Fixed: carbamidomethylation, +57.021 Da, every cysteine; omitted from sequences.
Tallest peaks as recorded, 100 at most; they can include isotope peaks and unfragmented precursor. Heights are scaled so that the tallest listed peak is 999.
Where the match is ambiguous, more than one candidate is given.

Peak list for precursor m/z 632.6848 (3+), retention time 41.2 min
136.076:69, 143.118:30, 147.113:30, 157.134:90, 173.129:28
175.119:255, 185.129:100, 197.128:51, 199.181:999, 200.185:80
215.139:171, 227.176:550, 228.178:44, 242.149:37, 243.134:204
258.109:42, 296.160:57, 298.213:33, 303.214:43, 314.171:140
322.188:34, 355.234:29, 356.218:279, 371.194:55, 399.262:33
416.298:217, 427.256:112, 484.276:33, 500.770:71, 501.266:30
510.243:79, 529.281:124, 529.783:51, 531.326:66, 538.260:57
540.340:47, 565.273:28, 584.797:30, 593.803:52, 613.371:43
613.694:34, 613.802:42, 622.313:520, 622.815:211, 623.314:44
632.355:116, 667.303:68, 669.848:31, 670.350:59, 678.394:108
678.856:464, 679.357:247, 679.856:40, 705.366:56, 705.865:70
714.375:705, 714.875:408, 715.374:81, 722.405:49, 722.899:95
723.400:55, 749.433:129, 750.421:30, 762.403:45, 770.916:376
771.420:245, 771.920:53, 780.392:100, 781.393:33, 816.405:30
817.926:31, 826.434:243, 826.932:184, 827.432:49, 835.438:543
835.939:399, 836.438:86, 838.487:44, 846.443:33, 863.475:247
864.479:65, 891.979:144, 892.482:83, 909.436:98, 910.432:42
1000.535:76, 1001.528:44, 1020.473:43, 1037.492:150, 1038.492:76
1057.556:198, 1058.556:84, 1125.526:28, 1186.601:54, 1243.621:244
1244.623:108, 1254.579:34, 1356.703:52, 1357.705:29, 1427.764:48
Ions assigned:
- 175.119: y1 +R
- 303.214: y2 +K
- 416.298: y3 +L
- 531.326: y4 +D
- 678.394: y5 +F
- 749.433: y6 +A
- 863.475: y7 +N
- 1000.535: y8 +H
- 500.770: y8++
- 1057.556: y9 +G
- 529.281: y9++
- 1186.601: y10 +E
- 593.803: y10++
- 1243.621: y11 +G
- 622.313: y11++
- 1356.703: y12 +L
- 678.856: y12++
- 714.375: y13++ +A
- 770.916: y14++ +I
- 835.438: y15++ +E
- 891.979: y16++ +L
- 227.176: b2 +LL
- 356.218: b3 +E
- 540.340: b5 +IA
- 846.443: y7-NH3
- 584.797: y10-H2O++
- 613.802: y11-NH3++
- 669.848: y12-H2O++
- 705.366: y13-H2O++
- 705.865: y13-NH3++
- 762.403: y14-NH3++
- 826.434: y15-H2O++
- 199.181: a2
- 157.134: internal IA-CO
- 185.129: internal IA
- 215.139: internal LE-CO
- 242.149: internal ALG
- 243.134: internal LE
- 296.160: internal EIA-H2O
- 298.213: internal IAL
- 314.171: internal EIA
- 355.234: internal IALG
- 371.194: internal ALGE
- 427.256: internal LEIA
- 200.185: a2 iso1
- 228.178: b2 iso1
- 529.783: y9++ iso1
- 622.815: y11++ iso1
- 623.314: y11++ iso2
- 679.357: y12++ iso1
- 679.856: y12++ iso2
- 714.875: y13++ iso1
- 715.374: y13++ iso2
- 771.420: y14++ iso1
- 771.920: y14++ iso2
- 826.932: y15-H2O++ iso1
- 827.432: y15-H2O++ iso2
- 835.939: y15++ iso1
- 836.438: y15++ iso2
- 864.479: y7 iso1
- 892.482: y16++ iso1
- 1058.556: y9 iso1
- 1244.623: y11 iso1
- 1357.705: y12 iso1
Candidates, best first:
1. LLEIALGEGHNAFDLKR: 0.99
Elemental formula: C85H138N24O25 | Error: +3.2 ppm | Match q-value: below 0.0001 | Protein match: Bifunctional purine biosynthesis protein PurH (purH, A0AB74DC26) | Neutral mass: 1895.033 Da

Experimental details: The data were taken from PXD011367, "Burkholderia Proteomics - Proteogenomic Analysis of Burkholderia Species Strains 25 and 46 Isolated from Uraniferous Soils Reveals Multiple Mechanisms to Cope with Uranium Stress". Taxonomy: Burkholderia sp. H5.7(2011). The sample: strain: SRS-46; genome: SAMN08567954; material: cells; treatment: untreated (no uranium); dose: 0 µM uranium; time: 1 day; medium: 4 M medium with 0.04% yeast extract. Proteins were cut into peptides with trypsin. The spectra were recorded on Q Exactive.